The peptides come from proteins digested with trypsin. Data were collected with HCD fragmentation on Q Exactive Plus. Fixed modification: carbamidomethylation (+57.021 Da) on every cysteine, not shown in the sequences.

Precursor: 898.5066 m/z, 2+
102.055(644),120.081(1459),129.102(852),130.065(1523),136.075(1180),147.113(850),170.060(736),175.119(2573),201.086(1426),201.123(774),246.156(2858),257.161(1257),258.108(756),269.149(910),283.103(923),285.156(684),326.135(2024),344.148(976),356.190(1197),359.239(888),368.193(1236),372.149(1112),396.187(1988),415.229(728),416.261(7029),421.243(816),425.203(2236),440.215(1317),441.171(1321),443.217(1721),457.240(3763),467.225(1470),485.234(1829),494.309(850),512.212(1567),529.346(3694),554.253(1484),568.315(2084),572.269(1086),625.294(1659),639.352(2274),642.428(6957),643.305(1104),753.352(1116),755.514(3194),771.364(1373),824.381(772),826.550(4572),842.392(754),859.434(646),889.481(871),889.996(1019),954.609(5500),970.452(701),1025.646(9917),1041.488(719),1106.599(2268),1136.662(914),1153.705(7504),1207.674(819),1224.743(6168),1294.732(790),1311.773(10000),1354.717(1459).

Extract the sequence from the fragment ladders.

For precursor m/z 898.5066 and charge 2+: neutral mass 1794.999 Da.

The y ions, taken from the C-terminus, build up from water plus a proton (19.018):
y1 175.119: +156.101 = R
y2 246.156: +71.037 = A
y3 359.239: +113.083 = L/I
y4 416.261: +57.022 = G
y5 529.346: +113.085 = L/I
y6 642.428: +113.082 = L/I
y7 755.514: +113.086 = L/I
y8 826.550: +71.036 = A
y9 954.609: +128.059 = Q
y10 1025.646: +71.037 = A
y11 1153.705: +128.059 = Q
y12 1224.743: +71.038 = A
y13 1311.773: +87.030 = S
Beyond the last y ion, up to the whole peptide (MH+): 484.23 = residues not identified by this step

b ladder, starting at 1.007 for a proton, read from the N-terminus:
b2 201.086: +200.079 = possibly A + E
b3 258.108: +57.022 = G
b(n) 372.149: +114.041 = perhaps N, or G + G
b(n) 485.234: +113.085 = L/I
b(n) 572.269: +87.035 = S
b(n) 643.305: +71.036 = A
b(n) 771.364: +128.059 = Q
b(n) 842.392: +71.028 = A
b(n) 970.452: +128.060 = Q
b(n) 1041.488: +71.036 = A

These singly charged ions give only part of the sequence: <gap 200.079>G<gap 114.041>LSAQAQALLLGLAR. L stands for leucine or isoleucine, which have the same mass.

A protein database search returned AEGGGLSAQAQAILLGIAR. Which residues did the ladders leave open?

AE weighs 200.080, for the gap of 200.079.
GG weighs 114.043, for the gap of 114.041.
Total: 1794.995 Da calculated, 1794.999 Da from the precursor.

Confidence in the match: very high
Peak identities:
| m/z | ion |
|---|---|
| 175.12 | y1 |
| 246.16 | y2 |
| 359.24 | y3 |
| 416.26 | y4 |
| 529.35 | y5 |
| 642.43 | y6 |
| 755.51 | y7 |
| 826.55 | y8 |
| 954.61 | y9 |
| 1025.65 | y10 |
| 1153.71 | y11 |
| 1224.74 | y12 |
| 1311.77 | y13 |
| 201.09 | b2 |
| 258.11 | b3 |
| 372.15 | b5 |
| 485.23 | b6 |
| 572.27 | b7 |
| 643.31 | b8 |
| 771.36 | b9 |
| 842.39 | b10 |
| 970.45 | b11 |
| 1041.49 | b12 |
| 467.23 | b6-H2O |
| 554.25 | b7-H2O |
| 625.29 | b8-H2O |
| 753.35 | b9-H2O |
| 824.38 | b10-H2O |
| 457.24 | a6 |
| 890.00 | prec-NH3++ |
| 201.12 | internal LS |
| 285.16 | internal GGGL |
| 102.06 | E immonium |